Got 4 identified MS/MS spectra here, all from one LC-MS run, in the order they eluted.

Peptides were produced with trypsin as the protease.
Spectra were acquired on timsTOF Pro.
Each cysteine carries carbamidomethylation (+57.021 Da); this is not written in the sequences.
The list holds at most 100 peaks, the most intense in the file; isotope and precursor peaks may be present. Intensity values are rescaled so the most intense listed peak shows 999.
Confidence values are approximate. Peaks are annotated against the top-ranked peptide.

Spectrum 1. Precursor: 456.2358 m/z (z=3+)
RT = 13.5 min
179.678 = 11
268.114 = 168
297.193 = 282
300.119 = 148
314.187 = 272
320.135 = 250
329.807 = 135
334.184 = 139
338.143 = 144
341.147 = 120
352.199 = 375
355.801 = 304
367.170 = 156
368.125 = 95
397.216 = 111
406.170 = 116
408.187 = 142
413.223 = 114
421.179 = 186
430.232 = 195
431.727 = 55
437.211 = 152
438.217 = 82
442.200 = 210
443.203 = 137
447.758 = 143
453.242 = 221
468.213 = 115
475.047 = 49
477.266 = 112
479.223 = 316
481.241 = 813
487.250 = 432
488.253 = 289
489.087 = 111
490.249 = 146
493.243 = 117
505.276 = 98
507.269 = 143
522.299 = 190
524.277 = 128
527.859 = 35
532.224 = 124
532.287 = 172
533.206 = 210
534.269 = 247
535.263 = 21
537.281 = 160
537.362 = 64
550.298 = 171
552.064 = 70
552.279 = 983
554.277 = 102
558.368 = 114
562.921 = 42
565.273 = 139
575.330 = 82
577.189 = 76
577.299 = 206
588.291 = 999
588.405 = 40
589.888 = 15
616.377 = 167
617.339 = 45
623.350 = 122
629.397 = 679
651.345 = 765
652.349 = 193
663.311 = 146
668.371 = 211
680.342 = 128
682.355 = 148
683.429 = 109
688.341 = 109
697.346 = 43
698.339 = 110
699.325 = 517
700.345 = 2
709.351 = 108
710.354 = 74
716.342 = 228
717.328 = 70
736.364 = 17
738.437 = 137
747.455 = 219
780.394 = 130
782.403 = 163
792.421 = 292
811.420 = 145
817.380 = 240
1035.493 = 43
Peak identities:
430.232,y4
487.250,y5 +G
588.291,y6 +T
352.199,b3 +TIH
481.241,b4 +E
552.279,b5 +A
651.345,b6 +V
297.193,y3-18
698.339,y7-18
699.325,y7-17
334.184,b3-18
534.269,b5-18
431.727,b8-18(2+)
1035.493,b10-17
623.350,a6
341.147,internal GDPA
488.253,y5 13C
652.349,b6 13C
First choice: TIHEAVQTGDPAK (prob. 0.99)

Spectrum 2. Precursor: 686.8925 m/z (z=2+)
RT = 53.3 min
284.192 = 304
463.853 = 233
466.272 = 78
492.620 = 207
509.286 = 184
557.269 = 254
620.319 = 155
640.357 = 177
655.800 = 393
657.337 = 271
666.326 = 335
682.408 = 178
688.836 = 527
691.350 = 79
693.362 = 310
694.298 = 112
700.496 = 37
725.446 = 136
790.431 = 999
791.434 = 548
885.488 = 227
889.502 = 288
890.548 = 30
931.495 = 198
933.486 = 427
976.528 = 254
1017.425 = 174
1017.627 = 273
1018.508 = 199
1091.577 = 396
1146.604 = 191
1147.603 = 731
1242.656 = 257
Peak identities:
620.319,y6
691.350,y7 +A
790.431,y8 +V
889.502,y9 +V
1146.604,y12 +GAE
284.192,b3 +LLG
682.408,b7
1242.656,y13-17
466.272,b5-18
791.434,y8 13C
First choice: LLGAEVVAVESGTK (prob. 0.90)

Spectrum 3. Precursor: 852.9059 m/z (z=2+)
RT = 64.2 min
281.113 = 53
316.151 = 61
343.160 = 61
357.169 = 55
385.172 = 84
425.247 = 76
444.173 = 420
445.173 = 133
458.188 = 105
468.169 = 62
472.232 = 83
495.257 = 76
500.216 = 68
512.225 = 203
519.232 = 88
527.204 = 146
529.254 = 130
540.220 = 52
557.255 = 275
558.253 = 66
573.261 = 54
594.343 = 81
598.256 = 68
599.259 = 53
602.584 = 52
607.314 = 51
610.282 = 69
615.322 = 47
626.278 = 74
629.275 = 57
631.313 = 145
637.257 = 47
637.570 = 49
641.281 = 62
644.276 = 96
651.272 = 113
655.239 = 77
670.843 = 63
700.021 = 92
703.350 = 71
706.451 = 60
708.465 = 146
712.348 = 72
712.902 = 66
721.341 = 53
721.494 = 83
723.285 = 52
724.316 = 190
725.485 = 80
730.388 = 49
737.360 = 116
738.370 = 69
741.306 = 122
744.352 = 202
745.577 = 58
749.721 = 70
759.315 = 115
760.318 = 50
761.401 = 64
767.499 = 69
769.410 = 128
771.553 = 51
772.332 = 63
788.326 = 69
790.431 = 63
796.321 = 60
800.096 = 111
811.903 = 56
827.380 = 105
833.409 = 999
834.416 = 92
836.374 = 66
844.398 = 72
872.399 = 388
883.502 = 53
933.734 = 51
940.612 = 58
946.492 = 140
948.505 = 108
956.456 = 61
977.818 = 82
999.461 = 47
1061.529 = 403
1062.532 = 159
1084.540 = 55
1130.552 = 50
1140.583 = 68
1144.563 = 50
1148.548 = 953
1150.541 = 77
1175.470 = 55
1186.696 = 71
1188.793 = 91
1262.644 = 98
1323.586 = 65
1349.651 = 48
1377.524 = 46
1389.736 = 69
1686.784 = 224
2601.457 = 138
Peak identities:
607.314,y5
833.409,y7 +PE
946.492,y8 +L
1061.529,y9 +D
1148.548,y10 +S
631.313,y11(2+) +I
444.173,b4
557.255,b5 +I
644.276,b6 +S
759.315,b7 +D
872.399,b8 +L
1130.552,y10-18
737.360,y13-17(2+)
540.220,b5-17
626.278,b6-18
741.306,b7-18
844.398,parent-17(2+)
316.151,internal DIS
343.160,internal NDI
445.173,b4 13C
558.253,b5 13C
760.318,b7 13C
834.416,y7 13C
1062.532,y9 13C
First choice: DVNDISDLPEM[Oxidation]TLAR (prob. 0.99)

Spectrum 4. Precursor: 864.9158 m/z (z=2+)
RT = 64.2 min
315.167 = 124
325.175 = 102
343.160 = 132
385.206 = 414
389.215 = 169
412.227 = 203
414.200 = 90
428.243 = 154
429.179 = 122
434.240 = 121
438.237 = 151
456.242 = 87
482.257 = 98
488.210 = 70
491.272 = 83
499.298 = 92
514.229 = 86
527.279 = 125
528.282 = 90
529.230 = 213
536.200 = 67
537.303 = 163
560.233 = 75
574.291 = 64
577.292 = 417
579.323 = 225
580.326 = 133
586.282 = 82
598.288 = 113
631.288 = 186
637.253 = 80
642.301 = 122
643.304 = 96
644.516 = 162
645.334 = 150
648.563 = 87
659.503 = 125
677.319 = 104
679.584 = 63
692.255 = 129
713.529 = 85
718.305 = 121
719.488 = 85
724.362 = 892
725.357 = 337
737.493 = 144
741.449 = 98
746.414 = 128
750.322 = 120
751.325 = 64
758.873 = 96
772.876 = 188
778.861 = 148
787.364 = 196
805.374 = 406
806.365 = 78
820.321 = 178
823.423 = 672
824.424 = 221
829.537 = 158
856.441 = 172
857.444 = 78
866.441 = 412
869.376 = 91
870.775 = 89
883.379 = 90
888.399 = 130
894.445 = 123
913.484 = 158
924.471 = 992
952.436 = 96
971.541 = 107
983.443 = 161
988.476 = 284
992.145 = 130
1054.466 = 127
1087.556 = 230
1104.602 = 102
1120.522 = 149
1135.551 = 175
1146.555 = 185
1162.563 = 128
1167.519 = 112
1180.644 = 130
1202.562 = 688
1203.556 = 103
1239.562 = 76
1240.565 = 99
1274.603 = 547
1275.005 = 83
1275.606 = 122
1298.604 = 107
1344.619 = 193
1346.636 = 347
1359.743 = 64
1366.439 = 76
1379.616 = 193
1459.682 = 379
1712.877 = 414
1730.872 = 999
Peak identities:
389.215,y3 +NQK
577.292,y5 +ST
724.362,y6 +F
823.423,y7 +V
924.471,y8 +T
1087.556,y9 +Y
1202.562,y10 +D
1344.619,y12 +AA
1459.682,y13 +D
385.206,b4
456.242,b5 +A
527.279,b6 +A
642.301,b7 +D
805.374,b8 +Y
1239.562,b12
438.237,b5-18
787.364,b8-18
888.399,b9-18
528.282,b6 13C
643.304,b7 13C
824.424,y7 13C
1203.556,y10 13C
1240.565,b12 13C
First choice: GVIDAADYTVFSTNQK (prob. 0.99)